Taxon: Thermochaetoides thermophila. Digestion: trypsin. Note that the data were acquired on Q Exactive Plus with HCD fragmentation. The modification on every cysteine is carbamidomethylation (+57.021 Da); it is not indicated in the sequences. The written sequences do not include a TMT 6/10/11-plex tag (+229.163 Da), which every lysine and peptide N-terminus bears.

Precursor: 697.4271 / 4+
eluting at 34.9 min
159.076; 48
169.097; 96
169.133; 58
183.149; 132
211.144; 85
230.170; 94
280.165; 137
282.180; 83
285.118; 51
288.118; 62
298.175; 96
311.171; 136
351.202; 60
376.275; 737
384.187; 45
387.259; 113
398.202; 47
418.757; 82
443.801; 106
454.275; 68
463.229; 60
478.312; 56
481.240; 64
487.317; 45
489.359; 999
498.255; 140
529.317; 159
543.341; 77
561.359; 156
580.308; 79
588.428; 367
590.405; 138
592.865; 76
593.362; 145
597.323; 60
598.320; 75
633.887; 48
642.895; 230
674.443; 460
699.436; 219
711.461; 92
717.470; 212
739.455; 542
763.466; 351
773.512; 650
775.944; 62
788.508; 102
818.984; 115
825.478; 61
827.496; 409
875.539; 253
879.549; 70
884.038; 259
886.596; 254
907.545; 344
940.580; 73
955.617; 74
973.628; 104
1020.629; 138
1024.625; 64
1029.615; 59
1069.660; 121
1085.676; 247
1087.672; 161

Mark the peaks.
internal PA (169.097); internal PL-CO (183.149); internal PL (211.144); whole tag (230.170); internal LPA (282.180); y(1) (376.275); y(2) (489.359); b(3) (529.317); y(3) (590.405); y(8)++ (593.362); y(9)-H2O++ (633.887); y(9)++ (642.895); y(10)++ (699.436); a(5) (711.461); b(5) (739.455); y(11)++ (763.466); y(12)-NH3++ (818.984); y(12)++ (827.496); b(14)++ (879.549); y(13)++ (884.038); b(7) (907.545); y(14)++ (940.580); b(8) (1020.629); y(16)++ (1024.625); y(7) (1029.615)

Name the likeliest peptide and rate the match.
LEGPLPAILQQIVRPNEVTLK
Match confidence: near certain
Not ruled out: none

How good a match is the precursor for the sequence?
The theoretical m/z is 697.4282, which gives an error of -1.5 ppm.

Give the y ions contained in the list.
y1, y2, y3, y7, y8, y9, y10, y11, y12, y13, y14 and y16.

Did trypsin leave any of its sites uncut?
Missed cleavages: none.